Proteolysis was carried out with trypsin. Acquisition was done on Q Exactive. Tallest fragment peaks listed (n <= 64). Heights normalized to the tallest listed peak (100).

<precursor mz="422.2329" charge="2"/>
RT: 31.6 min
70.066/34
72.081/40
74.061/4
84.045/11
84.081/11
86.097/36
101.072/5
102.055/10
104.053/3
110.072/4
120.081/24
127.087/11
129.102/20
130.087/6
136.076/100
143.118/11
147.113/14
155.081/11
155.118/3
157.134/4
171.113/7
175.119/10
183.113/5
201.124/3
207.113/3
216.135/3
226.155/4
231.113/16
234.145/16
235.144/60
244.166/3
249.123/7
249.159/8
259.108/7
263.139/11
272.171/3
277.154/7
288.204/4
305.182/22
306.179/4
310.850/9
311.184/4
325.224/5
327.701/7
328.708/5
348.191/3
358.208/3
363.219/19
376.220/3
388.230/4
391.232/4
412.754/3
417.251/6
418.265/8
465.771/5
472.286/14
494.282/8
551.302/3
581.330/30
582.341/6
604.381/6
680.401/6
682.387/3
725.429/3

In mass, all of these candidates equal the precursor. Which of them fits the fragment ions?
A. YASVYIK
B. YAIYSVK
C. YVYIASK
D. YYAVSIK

Answer: C, YVYIASK. Matches (b and y ions) = 3 for A, 4 for B, 7 for C and 2 for D.

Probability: 99%
Ion assignments: y1 (147.11), y2 (234.15), y3 (305.18), y4 (418.27), y5 (581.33), y6 (680.40), b2 (263.14), y1-H2O (129.10), y1-NH3 (130.09), y2-H2O (216.14), y4-NH3++ (201.12), a2 (235.14), internal-YI-CO (249.16), internal-YI (277.15), internal-YIA (348.19), internal-VYI (376.22), imm. V (72.08), imm. K-NH3 (84.08), imm. L/I (86.10), imm. Y (136.08)